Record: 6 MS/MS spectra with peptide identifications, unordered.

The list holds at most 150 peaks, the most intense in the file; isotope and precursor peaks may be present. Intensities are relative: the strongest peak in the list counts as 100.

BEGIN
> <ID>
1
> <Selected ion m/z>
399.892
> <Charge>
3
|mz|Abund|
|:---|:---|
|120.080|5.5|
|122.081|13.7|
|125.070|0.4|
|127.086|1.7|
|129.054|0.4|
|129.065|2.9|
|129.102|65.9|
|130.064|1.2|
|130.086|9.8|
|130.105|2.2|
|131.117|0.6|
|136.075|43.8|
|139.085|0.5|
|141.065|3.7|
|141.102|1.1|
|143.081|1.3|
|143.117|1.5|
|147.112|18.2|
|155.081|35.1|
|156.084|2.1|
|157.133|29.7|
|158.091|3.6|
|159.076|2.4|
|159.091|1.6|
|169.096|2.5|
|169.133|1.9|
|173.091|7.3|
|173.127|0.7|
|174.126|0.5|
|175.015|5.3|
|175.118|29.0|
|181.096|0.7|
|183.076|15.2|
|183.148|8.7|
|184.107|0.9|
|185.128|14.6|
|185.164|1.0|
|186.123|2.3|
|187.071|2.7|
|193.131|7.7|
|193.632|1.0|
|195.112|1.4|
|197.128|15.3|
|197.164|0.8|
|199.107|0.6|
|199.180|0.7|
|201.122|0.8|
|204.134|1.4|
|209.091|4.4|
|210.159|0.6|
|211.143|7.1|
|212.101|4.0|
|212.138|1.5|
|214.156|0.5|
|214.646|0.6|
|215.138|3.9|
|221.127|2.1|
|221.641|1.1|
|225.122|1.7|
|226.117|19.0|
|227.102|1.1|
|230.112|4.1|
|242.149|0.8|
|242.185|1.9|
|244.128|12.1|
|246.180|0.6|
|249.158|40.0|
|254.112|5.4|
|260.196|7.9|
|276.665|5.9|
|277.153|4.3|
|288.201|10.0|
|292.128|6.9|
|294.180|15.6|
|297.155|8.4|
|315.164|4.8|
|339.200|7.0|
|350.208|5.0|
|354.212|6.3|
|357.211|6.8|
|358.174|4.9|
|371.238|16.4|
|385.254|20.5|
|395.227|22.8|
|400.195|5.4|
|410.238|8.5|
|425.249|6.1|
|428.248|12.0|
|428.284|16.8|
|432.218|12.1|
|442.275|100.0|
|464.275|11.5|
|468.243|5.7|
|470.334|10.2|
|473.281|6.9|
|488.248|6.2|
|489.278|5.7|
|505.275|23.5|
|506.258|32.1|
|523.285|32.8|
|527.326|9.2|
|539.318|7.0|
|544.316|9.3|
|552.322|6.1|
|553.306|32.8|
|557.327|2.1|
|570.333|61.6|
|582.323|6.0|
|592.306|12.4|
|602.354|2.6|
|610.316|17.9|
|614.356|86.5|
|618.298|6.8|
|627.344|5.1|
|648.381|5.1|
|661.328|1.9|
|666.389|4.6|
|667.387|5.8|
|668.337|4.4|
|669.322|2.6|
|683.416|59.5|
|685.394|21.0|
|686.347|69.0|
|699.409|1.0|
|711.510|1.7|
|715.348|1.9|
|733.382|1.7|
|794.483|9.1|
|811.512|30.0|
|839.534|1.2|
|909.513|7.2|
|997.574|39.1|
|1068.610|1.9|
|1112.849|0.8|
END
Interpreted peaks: 158.091 y1-NH3, 173.091 a2, 175.118 y1, 183.076 b2-H2O, 193.131 y3^2, 193.632 y3^2+i, 221.641 y4^2, 244.128 a3, 254.112 b3-H2O, 288.201 y2, 315.164 int(ADK), 357.211 int(DKL), 385.254 y3, 425.249 y4-NH3, 428.248 int(ADKL), 442.275 y4, 553.306 y5-NH3, 570.333 y5, 610.316 b6-H2O, 666.389 y6-NH3, 683.416 y6, 794.483 y7-NH3, 811.512 y7, 909.513 y8-NH3, 997.574 y9, 1068.610 y10
Interpretation: EAADKLQGPLR, probability 0.99
Explained intensity: 34% | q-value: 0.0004

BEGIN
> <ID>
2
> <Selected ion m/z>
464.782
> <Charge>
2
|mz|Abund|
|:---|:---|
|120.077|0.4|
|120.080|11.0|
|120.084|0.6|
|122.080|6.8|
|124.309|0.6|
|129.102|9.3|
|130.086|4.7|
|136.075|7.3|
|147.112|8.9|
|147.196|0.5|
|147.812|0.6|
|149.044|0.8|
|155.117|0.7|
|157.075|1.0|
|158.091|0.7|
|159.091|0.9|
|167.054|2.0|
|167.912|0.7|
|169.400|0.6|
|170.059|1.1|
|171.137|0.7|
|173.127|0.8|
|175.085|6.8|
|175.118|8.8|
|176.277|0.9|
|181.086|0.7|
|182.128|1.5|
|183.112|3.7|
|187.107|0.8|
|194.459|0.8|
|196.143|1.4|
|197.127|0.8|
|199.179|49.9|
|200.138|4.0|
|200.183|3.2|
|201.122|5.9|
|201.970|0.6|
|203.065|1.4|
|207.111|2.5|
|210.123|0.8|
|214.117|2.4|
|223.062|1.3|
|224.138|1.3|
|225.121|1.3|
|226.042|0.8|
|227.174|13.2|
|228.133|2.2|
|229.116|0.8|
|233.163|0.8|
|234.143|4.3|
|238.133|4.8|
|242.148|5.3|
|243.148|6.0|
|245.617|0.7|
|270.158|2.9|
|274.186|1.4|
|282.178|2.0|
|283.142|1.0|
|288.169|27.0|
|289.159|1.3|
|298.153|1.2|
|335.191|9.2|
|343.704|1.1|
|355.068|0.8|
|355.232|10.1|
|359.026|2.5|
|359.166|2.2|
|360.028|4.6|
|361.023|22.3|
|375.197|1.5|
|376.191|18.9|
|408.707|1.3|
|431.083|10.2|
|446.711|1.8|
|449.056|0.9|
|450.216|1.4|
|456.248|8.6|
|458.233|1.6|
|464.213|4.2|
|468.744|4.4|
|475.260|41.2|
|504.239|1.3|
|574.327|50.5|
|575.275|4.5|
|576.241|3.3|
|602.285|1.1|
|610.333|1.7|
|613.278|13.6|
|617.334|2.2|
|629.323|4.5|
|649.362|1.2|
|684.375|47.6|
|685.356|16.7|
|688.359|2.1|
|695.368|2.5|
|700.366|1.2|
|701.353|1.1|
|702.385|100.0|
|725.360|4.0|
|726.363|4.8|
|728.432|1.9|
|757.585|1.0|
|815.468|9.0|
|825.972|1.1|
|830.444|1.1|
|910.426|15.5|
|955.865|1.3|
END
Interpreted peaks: 158.091 y1-NH3, 175.118 y1, 187.107 int(VS), 199.179 a2, 200.138 int(QV-CO), 200.183 a2+i, 227.174 b2, 228.133 int(QV), 238.133 y4^2, 242.148 int(IQ), 289.159 y2, 355.232 b3, 359.166 y3-NH3, 376.191 y3, 458.233 y4-NH3, 475.260 y4, 574.327 y5, 684.375 y6-H2O, 685.356 y6-NH3, 702.385 y6, 815.468 y7
Interpretation: IIQVVSNR, probability 0.99
Explained intensity: 58% | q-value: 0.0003

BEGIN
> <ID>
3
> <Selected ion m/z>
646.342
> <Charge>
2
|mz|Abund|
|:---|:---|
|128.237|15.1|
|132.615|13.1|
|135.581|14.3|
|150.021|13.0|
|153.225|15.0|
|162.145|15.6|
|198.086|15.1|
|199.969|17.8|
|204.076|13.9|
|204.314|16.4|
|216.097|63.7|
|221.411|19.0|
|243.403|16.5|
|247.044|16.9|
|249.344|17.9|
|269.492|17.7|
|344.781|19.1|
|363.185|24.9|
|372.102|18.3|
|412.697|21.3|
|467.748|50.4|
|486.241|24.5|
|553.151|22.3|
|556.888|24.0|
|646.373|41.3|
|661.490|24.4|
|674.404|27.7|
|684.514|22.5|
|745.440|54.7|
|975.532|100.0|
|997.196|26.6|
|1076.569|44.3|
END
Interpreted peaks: 198.086 b2-H2O, 216.097 b2, 363.185 y3, 674.404 y6, 745.440 y7, 975.532 y9, 1076.569 y10
Interpretation: TNTTEAVVISEK, probability 0.90
Explained intensity: 39% | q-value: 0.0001

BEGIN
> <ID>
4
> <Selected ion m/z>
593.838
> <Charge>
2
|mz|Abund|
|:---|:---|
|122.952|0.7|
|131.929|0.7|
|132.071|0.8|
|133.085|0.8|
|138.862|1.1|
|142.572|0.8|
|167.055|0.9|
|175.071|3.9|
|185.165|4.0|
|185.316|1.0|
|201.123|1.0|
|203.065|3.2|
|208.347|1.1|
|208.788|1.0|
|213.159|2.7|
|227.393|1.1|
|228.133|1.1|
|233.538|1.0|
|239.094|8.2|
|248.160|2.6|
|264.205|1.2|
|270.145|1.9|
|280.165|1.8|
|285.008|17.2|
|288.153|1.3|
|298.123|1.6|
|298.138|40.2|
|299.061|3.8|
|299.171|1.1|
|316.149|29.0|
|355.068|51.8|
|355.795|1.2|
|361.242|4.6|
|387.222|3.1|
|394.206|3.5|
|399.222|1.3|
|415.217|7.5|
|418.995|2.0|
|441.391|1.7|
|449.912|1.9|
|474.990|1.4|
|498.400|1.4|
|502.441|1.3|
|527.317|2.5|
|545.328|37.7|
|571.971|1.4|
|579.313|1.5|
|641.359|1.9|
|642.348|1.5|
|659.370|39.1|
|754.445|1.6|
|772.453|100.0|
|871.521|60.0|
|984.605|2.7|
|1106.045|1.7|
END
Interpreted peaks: 175.071 a2, 185.165 int(LV-CO), 201.123 int(SL), 203.065 b2, 213.159 int(LV), 228.133 int(LN), 248.160 y2, 288.153 a3, 298.138 b3-H2O, 316.149 b3, 361.242 y3, 387.222 a4, 399.222 int(PSLT), 415.217 b4, 527.317 y5-H2O, 545.328 y5, 641.359 y6-H2O, 642.348 b6, 659.370 y6, 754.445 y7-H2O, 772.453 y7, 871.521 y8, 984.605 y9
Interpretation: DSLVLNPSLTK, probability 0.99
Explained intensity: 75% | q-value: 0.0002

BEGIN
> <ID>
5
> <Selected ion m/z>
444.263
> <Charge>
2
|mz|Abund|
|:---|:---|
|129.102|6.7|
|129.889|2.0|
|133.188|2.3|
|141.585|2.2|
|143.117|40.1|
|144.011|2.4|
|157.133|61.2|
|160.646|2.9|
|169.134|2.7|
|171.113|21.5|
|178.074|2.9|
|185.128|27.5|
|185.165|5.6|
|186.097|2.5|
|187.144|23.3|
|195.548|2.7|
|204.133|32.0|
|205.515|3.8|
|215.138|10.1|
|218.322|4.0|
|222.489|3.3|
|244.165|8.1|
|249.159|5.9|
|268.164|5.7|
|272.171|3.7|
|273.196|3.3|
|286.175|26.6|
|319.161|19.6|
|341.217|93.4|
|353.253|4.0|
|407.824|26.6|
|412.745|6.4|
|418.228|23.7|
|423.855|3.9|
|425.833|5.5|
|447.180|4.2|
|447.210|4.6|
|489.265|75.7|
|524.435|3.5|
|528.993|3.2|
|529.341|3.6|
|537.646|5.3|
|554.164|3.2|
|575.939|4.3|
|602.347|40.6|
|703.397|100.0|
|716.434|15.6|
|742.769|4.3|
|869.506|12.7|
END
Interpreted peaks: 129.102 y1-H2O, 143.117 int(AV-CO), 157.133 a2, 171.113 int(AV), 185.128 b2, 187.144 int(LT-CO), 204.133 y2, 215.138 int(LT), 268.164 b3-H2O, 286.175 b3, 319.161 y3, 418.228 y4, 489.265 y5, 602.347 y6, 703.397 y7
Interpretation: ALTLAVDGK, probability 0.99
Explained intensity: 66% | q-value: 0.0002

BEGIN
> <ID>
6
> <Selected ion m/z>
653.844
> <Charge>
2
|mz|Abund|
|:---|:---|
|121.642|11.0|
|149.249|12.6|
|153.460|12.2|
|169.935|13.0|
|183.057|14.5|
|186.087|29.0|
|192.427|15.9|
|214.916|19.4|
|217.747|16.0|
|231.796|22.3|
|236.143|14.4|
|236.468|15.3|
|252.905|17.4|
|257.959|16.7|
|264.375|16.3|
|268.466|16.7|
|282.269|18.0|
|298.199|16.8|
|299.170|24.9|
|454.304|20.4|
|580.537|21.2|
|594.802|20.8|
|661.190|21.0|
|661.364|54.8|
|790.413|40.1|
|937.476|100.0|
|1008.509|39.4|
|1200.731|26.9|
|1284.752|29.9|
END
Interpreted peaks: 186.087 b2, 299.170 b3, 661.364 y5, 790.413 y6, 937.476 y7, 1008.509 y8
Interpretation: ANLAFEPLFER, probability 0.99
Explained intensity: 41% | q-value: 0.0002

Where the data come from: Taxon: Arabidopsis thaliana. Proteolysis: trypsin. Spectra from Q Exactive. Note that fragments of known charge are reported as if singly charged.